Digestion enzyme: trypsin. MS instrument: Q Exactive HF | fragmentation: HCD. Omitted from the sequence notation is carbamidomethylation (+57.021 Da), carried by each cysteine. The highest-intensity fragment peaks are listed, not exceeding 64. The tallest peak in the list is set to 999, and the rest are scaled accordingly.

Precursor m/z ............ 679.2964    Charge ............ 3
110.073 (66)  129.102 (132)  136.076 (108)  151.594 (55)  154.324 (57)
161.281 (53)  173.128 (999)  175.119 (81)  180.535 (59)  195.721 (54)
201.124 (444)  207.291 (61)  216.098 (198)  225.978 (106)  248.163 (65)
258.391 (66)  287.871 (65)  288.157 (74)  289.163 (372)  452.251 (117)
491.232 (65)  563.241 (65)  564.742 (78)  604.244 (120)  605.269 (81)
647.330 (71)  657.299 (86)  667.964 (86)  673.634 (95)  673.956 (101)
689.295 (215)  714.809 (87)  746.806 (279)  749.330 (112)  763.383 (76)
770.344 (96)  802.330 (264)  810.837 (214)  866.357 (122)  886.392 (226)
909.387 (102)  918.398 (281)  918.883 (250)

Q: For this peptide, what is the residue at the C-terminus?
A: Arginine, written R.

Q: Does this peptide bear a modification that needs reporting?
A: Yes, it carries oxidation on M12.

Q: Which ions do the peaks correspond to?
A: {"y(1)": 175.12, "y(2)": 289.16, "y(9)^2": 604.24, "y(11)^2": 689.30, "y(12)^2": 746.81, "y(13)^2": 810.84, "y(15)^2": 918.40, "b(2)": 201.12, "b(3)": 288.16, "y(11)-64^2": 657.30, "y(12)-64^2": 714.81, "y(13)-17^2": 802.33, "y(14)-17^2": 866.36, "y(15)-64^2": 886.39, "y(15)-18^2": 909.39, "a(2)": 173.13, "p-17^3": 673.63, "SQ internal": 216.10, "Imm-H": 110.07}

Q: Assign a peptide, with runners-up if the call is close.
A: SLSQQDGIEQHM(+15.99)DFDNR (confidence 99%)